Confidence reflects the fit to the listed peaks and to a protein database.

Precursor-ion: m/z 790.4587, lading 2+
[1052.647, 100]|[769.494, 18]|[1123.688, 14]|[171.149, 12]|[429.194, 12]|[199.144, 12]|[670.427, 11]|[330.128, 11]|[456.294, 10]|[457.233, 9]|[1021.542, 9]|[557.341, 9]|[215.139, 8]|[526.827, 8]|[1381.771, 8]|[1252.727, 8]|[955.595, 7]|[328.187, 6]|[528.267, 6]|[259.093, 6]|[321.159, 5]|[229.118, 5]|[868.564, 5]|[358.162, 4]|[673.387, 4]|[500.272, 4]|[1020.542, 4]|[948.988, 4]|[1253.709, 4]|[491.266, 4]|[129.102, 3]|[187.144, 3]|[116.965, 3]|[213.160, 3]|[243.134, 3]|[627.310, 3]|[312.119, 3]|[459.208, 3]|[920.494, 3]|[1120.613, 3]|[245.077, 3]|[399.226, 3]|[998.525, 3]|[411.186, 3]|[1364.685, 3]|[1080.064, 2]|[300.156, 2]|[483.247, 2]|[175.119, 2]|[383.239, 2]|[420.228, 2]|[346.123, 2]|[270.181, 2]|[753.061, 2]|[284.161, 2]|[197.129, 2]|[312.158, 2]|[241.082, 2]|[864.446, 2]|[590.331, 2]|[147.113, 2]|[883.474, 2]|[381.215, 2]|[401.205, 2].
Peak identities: 175.119 (y1) | 456.294 (y4) | 557.341 (y5) | 670.427 (y6) | 769.494 (y7) | 868.564 (y8) | 955.595 (y9) | 1052.647 (y10) | 526.827 (y10^2) | 1123.688 (y11) | 1252.727 (y12) | 1381.771 (y13) | 199.144 (b2) | 328.187 (b3) | 457.233 (b4) | 528.267 (b5) | 171.149 (a2) | 500.272 (a5) | 187.144 (int. LT-28) | 197.129 (int. LT-18) | 213.160 (int. VL) | 215.139 (int. LT) | 229.118 (int. VE) | 241.082 (int. EE-18) | 259.093 (int. EE) | 284.161 (int. PSV) | 312.119 (int. EEA-18) | 330.128 (int. EEA) | 358.162 (int. VEE)
Proposed sequence: VVEEAPSVVLTPAIR
P(correct): 0.99
Calculated monoisotopic mass: 1578.8981 Da; Precursor mass error: +3.0 ppm; Matched intensity: 73%; Bond coverage: 11 of 14; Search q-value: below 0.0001; Protein match: Pyruvate carboxylase (Celly_2420, F0RHH1); Order not fixed by the main ion series: P12-I14

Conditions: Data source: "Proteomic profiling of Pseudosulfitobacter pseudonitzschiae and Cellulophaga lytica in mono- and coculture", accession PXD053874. The study's record names Cellulophaga lytica and Pseudosulfitobacter pseudonitzschiae. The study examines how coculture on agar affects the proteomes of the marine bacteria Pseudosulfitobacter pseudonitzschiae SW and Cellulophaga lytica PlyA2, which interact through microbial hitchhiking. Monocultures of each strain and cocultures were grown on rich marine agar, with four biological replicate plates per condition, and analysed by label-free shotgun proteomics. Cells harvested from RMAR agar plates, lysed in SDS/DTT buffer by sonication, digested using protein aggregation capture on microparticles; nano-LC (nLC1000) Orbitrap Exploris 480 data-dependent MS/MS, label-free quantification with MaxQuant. The sample: material: cells from agar colonies; medium: RMAR agar (1.2% agar). Proteolysis was carried out with trypsin. Recorded with HCD fragmentation (instrument: Orbitrap Exploris 480).